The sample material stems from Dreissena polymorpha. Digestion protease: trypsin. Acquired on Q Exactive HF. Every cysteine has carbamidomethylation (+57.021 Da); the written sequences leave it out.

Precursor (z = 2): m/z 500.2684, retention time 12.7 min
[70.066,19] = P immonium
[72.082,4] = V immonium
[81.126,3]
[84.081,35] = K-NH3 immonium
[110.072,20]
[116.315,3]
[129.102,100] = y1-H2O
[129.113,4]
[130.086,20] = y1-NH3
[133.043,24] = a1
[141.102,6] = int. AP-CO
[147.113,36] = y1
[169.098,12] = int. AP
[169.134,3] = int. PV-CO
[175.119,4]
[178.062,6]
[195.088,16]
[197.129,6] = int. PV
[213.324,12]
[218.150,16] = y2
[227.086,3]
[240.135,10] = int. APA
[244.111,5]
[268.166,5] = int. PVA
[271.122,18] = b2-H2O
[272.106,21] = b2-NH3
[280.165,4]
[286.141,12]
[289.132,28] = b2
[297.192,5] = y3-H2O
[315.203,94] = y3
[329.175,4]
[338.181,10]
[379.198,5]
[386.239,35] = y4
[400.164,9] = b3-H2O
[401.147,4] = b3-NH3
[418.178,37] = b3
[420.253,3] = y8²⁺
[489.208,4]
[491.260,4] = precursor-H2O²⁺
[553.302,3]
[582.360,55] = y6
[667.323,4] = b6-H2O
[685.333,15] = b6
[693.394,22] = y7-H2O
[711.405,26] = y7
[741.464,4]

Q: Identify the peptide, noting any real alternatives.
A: CKEPVAPAK
How sure: near certain

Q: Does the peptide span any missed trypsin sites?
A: 1, namely after K2.

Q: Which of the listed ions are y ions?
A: y1, y2, y3, y4, y6, y7 and y8.